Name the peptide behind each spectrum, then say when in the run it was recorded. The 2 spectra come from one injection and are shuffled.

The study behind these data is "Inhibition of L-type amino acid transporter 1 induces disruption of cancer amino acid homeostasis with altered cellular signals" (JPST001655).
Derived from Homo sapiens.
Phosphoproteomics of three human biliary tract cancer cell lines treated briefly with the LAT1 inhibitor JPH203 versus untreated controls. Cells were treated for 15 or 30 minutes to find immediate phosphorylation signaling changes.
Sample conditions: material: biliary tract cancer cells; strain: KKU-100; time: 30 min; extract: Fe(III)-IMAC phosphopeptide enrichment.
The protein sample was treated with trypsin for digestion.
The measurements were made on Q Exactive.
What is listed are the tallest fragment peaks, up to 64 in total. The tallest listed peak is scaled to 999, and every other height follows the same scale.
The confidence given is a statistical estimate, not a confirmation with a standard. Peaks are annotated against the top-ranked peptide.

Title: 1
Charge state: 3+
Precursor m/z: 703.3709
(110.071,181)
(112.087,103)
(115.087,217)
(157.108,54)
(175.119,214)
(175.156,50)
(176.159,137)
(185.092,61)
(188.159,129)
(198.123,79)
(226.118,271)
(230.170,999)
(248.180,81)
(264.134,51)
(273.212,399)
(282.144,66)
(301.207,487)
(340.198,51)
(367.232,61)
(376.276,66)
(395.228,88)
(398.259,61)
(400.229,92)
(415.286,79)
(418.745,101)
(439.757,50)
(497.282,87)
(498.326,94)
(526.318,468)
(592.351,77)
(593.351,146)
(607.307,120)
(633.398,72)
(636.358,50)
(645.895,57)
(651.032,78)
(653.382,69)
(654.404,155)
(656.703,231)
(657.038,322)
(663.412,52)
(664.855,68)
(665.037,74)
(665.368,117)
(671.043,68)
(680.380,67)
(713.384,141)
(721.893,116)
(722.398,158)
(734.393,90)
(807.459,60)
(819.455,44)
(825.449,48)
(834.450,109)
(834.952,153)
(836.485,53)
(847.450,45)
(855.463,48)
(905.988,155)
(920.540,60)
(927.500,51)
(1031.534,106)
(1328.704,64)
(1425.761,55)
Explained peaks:
y1 +R	175.119
y3 +PQ	400.229
y5 +PR	653.382
b1 +(tmt)-A	301.207
b2 +P	398.259
b3 +Q	526.318
b6 +PPS	807.459
b7 +L	920.540
y1-H2O	157.108
y5-NH3	636.358
y6-H3PO4	722.398
y7-H3PO4^2+	439.757
y15-H3PO4^2+	855.463
a1	273.212
a3	498.326
int(PPS-H2O)	264.134
int(PPS)	282.144
int(PPSL)	395.228
int(PPSLPD)	607.307
Imm-R-NH3	112.087
whole tag	230.170
First choice: (tmt)-APQPPSLPDRS(ph)PRPQR
Probability correct: 0.99
RT (min): 46.5

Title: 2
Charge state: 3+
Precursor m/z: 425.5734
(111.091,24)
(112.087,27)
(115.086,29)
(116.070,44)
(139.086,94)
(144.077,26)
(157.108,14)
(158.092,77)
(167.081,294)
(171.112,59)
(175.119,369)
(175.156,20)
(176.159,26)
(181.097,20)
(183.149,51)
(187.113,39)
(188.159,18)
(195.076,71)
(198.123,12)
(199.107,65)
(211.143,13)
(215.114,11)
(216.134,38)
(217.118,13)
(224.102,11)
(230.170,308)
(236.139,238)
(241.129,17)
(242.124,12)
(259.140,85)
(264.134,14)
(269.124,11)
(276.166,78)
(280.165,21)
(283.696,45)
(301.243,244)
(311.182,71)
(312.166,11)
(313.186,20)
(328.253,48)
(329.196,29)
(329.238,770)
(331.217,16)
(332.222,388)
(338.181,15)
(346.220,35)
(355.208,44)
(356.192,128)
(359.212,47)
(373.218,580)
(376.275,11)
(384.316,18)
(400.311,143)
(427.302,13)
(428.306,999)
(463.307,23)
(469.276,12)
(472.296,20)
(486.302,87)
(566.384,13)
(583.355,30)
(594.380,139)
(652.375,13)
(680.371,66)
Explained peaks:
y1 +R	175.119
y2 +T	276.166
y3 +P	373.218
y3^2+	187.113
y4 +L	486.302
y5 +P	583.355
b1 +(tmt)-V	329.238
b2 +V	428.306
y1-H2O	157.108
y1-NH3	158.092
y2-NH3	259.140
y3-H2O	355.208
y3-NH3	356.192
y4-NH3	469.276
y6-H3PO4	652.375
b4-H3PO4	594.380
a1	301.243
a2	400.311
int(PT-CO)	171.112
int(PT-H2O)	181.097
int(PL-CO)	183.149
int(PT)	199.107
int(PL)	211.143
Imm-R-NH3	112.087
whole tag	230.170
First choice: (tmt)-VVPS(ph)PLPTR
Probability correct: 0.99
RT (min): 59.4